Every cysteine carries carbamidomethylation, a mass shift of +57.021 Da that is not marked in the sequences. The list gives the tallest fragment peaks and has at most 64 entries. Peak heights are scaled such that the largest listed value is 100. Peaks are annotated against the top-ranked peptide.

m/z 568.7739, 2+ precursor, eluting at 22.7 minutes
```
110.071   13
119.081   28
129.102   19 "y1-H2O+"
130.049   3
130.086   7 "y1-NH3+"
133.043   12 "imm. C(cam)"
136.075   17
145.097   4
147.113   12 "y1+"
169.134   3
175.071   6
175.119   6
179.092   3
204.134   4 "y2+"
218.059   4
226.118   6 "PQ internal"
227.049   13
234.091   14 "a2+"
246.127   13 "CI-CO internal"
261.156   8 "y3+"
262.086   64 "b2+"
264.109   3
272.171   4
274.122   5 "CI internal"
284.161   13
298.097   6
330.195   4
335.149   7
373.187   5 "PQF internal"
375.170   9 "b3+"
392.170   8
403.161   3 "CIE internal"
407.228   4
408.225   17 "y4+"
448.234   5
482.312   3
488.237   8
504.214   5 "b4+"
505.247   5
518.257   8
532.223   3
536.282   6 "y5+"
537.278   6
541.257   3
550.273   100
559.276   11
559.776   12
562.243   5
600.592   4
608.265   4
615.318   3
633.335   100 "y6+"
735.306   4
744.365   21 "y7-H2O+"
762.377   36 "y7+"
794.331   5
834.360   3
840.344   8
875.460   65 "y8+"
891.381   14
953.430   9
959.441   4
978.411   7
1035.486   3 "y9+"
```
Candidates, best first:
  TCIEPQFGGK | near certain
PTMs: only the fixed ones | Formula: C49H77N13O16S | Precursor error: +0.0 ppm | Share of listed intensity explained: 53% | Backbone bonds with an ion: 9 of 9 | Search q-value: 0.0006 | Precursor neutral mass: 1135.533 Da

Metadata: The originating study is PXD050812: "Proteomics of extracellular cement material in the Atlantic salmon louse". The specimen is from Lepeophtheirus salmonis. The study characterises major vault protein paralogues in the salmon louse and their expression across tissues. A single gel band at about 100 kDa from cement of adult female lice was analysed by proteomics to identify the protein. Cement dissected from adult female lice, SDS-PAGE with colloidal Coomassie, 100 kDa band excised, in-gel reduction, alkylation and trypsin digestion; nanoLC C18 Orbitrap Eclipse with FAIMS, DDA. The sample: material: cement (egg string material); time: adult female; extract: SDS-PAGE gel band at 100 kDa. Digestion was done with trypsin. Mass spectrometer: Orbitrap Eclipse. Fragmentation method: HCD.